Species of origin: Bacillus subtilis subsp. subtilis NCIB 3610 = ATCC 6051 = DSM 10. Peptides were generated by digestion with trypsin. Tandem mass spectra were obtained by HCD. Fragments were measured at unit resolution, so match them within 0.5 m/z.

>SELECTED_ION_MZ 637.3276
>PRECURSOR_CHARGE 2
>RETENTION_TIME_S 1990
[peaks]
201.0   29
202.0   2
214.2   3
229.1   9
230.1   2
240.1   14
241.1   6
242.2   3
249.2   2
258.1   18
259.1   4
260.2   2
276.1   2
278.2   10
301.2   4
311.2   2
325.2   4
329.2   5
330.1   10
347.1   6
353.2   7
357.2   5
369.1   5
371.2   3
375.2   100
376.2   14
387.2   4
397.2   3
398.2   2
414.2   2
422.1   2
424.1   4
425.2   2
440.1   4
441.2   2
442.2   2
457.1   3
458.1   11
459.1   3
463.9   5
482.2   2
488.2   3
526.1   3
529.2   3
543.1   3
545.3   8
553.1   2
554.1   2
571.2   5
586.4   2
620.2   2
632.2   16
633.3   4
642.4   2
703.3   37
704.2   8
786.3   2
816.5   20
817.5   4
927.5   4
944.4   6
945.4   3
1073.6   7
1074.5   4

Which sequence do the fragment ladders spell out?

Neutral mass 1272.641 Da (precursor m/z 637.3276, 2+).

y series, read from the C-terminus, starting from water plus a proton (19.018):
y2 278.2: +259.2 = a mass that would fit C(+57.02) + V, or K/Q + M
y3 375.2: +97.0 = P
y4 488.2: +113.0 = L/I
y5 545.3: +57.1 = G
y6 632.2: +86.9 = S
y7 703.3: +71.1 = A
y8 816.5: +113.2 = L/I
y9 944.4: +127.9 = K/Q
y10 1073.6: +129.2 = E
MH+ minus the last y ion: 200.0 = a mass that would fit A + E, or L/I + S, or T + V

b ladder from the N-terminus, baseline proton = 1.007:
b2 201.0: +200.0 = a mass that would fit A + E, or L/I + S, or T + V
b3 330.1: +129.1 = E
b4 458.1: +128.0 = K/Q
b5 571.2: +113.1 = L/I
b6 642.4: +71.2 = A
b8 786.3: +143.9 = a mass that would fit G + S

These steps get as far as <200.0>E(K/Q)LASGLP<259.2>, leaving the gaps open. Leu and Ile weigh the same, so both are written L.

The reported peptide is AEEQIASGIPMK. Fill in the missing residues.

200.0 Da is AE, whose residues add up to 200.080.
259.2 Da is MK, whose residues add up to 259.135.
Calculated mass 1272.638 Da; observed 1272.641 Da.

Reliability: 0.99
Fragment matches:
y2 278.2
y3 375.2
y4 488.2
y5 545.3
y6 632.2
y7 703.3
y8 816.5
y9 944.4
y10 1073.6
b2 201.0
b3 330.1
b4 458.1
b5 571.2
b6 642.4
b8 786.3
y3-H2O 357.2
y9-NH3 927.5
b4-H2O 440.1
b5-H2O 553.1
a5 543.1
y3 iso1 376.2
b4 iso1 459.1
y6 iso1 633.3
y7 iso1 704.2
y8 iso1 817.5
y9 iso1 945.4
y10 iso1 1074.5